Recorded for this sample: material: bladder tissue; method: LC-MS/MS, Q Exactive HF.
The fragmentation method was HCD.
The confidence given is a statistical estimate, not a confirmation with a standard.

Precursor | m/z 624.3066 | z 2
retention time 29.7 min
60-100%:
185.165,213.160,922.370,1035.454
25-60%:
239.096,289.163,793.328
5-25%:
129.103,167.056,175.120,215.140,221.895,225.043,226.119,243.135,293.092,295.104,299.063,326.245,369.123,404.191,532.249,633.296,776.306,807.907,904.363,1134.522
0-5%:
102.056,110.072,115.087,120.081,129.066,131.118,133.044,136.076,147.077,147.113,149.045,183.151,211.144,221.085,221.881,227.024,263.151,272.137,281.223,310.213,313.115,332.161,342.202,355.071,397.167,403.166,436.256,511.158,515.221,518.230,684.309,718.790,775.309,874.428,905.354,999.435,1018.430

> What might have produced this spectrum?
{"IVIEC[+57.0215]TQDNR": 0.99}

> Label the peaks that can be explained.
175.120: y1, 289.163: y2, 404.191: y3, 532.249: y4, 633.296: y5, 793.328: y6, 397.167: y6^2+, 922.370: y7, 1035.454: y8, 518.230: y8^2+, 1134.522: y9, 213.160: b2, 326.245: b3, 272.137: y2-NH3, 515.221: y4-NH3, 775.309: y6-H2O, 776.306: y6-NH3, 904.363: y7-H2O, 1018.430: y8-NH3, 185.165: a2, 215.140: int. IE-CO, 243.135: int. IE, 342.202: int. VIE, 403.166: int. IEC[+57.0215], 102.056: imm(E), 133.044: imm(C(cam))